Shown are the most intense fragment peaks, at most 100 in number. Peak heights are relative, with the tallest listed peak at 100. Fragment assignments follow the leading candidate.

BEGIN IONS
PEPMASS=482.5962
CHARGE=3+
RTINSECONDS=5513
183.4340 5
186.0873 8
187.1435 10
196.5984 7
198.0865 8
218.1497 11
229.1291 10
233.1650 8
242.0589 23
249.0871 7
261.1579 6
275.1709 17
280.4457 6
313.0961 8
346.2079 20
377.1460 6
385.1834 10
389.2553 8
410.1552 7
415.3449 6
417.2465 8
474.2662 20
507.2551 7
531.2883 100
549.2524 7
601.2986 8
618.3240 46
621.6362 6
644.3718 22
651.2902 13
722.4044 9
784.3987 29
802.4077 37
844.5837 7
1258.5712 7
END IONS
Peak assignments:
186.0873 int(GGA)
218.1497 y2
233.1650 int(LF-CO)
261.1579 int(LF)
275.1709 y3
346.2079 y4
377.1460 int(FND)
389.2553 b3
417.2465 y5
474.2662 y6
531.2883 y7
601.2986 b5-NH3
618.3240 b5
644.3718 y8
784.3987 b7-H2O
802.4077 b7
Top candidate: KLFNDPSLGGAAGAK
Posterior probability: 99%
Chemical formula: C64H104N18O20
Theoretical neutral mass: 1444.7674 Da
Intensity explained: 69%
Cleavages seen: 9 of 14
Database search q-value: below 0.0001
From protein: C-type cytochrome, putative (CT0188, Q8KFY2)
Position in protein: 66-80
Species: Chlorobaculum tepidum
Neutral mass: 1444.767 Da
Order taken from the database: K1-F3, N4-D5, P6-S7, A14-K15

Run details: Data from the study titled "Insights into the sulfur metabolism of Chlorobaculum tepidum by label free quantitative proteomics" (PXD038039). organism=Chlorobaculum tepidum TLS. The sample: material: whole cell lysate; time: 40 hours post incubation. Proteolysis: trypsin. The fragments were produced by HCD.